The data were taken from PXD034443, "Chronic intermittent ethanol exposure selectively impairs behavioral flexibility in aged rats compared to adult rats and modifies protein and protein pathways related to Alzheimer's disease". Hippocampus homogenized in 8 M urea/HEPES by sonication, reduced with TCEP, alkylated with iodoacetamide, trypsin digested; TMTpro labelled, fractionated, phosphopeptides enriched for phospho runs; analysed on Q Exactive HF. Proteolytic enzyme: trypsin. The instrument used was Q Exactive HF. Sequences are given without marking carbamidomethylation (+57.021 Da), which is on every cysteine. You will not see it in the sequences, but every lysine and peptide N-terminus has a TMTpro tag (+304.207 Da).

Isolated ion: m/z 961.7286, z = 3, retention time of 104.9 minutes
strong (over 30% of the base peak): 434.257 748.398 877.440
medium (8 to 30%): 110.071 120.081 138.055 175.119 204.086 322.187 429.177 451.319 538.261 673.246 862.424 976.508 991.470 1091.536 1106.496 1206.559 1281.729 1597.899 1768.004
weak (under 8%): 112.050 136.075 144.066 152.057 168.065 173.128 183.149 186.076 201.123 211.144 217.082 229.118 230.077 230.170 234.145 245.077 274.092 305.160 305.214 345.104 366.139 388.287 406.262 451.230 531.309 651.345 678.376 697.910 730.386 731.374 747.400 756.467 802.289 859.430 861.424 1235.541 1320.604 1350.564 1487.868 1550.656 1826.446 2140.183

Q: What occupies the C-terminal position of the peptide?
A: Arginine, symbol R.

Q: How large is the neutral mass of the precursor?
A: Taking the proton mass 1.00728 off the m/z and then multiplying by 3 gives 2882.164 Da.

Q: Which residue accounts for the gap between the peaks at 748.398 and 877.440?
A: gap=129.042; residue=glutamate (E); residue mass=129.043

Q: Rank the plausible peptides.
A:
1. EPFS[+79.9663]DEDEDDNDDVEPISEFR (confident)

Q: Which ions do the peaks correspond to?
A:
* 748.398 = y6
* 434.257 = b1
* 877.440 = y7
* 538.261 = y4
* 976.508 = y8
* 862.424 = b5-98
* 322.187 = y2
* 1106.496 = b7-98
* 1091.536 = y9
* 991.470 = b6-98
* 175.119 = y1
* 1206.559 = y10
* 120.081 = immonium F
* 678.376 = b3
* 859.430 = y7-18
* 1235.541 = b8-98
* 183.149 = internal-PI-28
* 651.345 = y5
* 1350.564 = b9-98
* 406.262 = a1
* 305.214 = cleaved tag
* 731.374 = y6-17
* 245.077 = internal-DE
* 1320.604 = y11
* 230.077 = internal-DN
* 451.230 = y3
* 305.160 = y2-17
* 345.104 = internal-DDN
* 1550.656 = y13
* 217.082 = internal-SE
* 201.123 = internal-IS
* 531.309 = b2
* 747.400 = b4-98
* 211.144 = internal-PI
* 730.386 = y6-18
* 229.118 = internal-VE
* 173.128 = internal-IS-28

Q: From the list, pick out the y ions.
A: y1, y2, y3, y4, y5, y6, y7, y8, y9, y10, y11 and y13.

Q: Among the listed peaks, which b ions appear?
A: b1, b2 and b3.

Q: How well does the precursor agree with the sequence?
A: With a calculated m/z of 961.7278, the error comes to +0.8 ppm.

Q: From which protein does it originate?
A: Methylosome subunit pICln (Clns1a, Q04753), residues 92 to 112.